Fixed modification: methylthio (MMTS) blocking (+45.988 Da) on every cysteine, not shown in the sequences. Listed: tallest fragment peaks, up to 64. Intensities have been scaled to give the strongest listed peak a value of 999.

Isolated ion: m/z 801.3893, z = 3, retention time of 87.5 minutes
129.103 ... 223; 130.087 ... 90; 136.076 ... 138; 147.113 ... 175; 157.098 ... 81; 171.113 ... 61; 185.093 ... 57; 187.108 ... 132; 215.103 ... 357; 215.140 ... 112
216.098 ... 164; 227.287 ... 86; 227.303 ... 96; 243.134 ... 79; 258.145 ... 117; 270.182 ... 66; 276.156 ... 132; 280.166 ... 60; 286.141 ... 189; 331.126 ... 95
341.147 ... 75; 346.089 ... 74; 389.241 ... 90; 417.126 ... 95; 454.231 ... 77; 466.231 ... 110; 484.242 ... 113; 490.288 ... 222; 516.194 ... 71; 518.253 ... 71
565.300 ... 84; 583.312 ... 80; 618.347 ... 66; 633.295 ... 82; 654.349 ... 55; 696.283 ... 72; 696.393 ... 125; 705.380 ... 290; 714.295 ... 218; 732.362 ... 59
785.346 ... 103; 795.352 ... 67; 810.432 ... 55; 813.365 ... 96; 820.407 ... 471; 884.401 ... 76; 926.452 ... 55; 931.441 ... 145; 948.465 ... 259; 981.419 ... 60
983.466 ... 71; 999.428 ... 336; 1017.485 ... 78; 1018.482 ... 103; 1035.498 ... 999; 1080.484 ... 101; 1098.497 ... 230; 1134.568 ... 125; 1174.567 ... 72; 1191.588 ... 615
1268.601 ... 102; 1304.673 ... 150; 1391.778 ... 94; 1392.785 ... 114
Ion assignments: 147.113 [y1]; 276.156 [y2]; 389.241 [y3]; 490.288 [y4]; 618.347 [y5]; 705.380 [y6]; 820.407 [y7]; 948.465 [y8]; 1035.498 [y9]; 518.253 [y9^2]; 1134.568 [y10]; 1191.588 [y11]; 1304.673 [y12]; 215.103 [b2]; 286.141 [b3]; 583.312 [b6]; 654.349 [b7]; 884.401 [b9]; 999.428 [b10]; 1098.497 [b11]; 1268.601 [b13]; 129.103 [y1-18]; 130.087 [y1-17]; 931.441 [y8-17]; 1017.485 [y9-18]; 1174.567 [y11-17]; 565.300 [b6-18]; 981.419 [b10-18]; 1080.484 [b11-18]; 187.108 [a2]; 258.145 [a3]; 157.098 [int GV]; 171.113 [int LG]; 185.093 [int PS]; 215.140 [int TL]; 216.098 [int SQ]; 243.134 [int LE]; 270.182 [int VLG]; 331.126 [int SQD]; 346.089 [int DDD]; 417.126 [int ADDD]; 484.242 [int PSIAD]
Top candidate: VDAPSIADDDVLGVSQDSQTLEK (99%)
Theoretical neutral mass: 2401.1496 Da | Mass error: -1.5 ppm | Share of listed intensity explained: 78% | Cleavages seen: 18 of 22 | Stretches of unproven order: V1-D2, P4-I6

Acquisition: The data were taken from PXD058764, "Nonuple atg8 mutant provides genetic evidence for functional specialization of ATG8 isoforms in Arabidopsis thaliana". The sample is from Arabidopsis thaliana. Seedlings in ½ MS or nitrogen-free ½ MS overnight, 50 µM biotin 1 h; streptavidin pull-down, on-bead trypsin digestion; nanoLC C18 120 min gradient, Orbitrap Exploris 480 DDA with FAIMS (CV −45/−60/−75 V). The sample: strain: Col-0; material: seedlings, 7-day-old; extract: streptavidin pull-down of biotinylated proteins, on-bead trypsin digest. The protease here was trypsin. Setup: Orbitrap Exploris 480, HCD.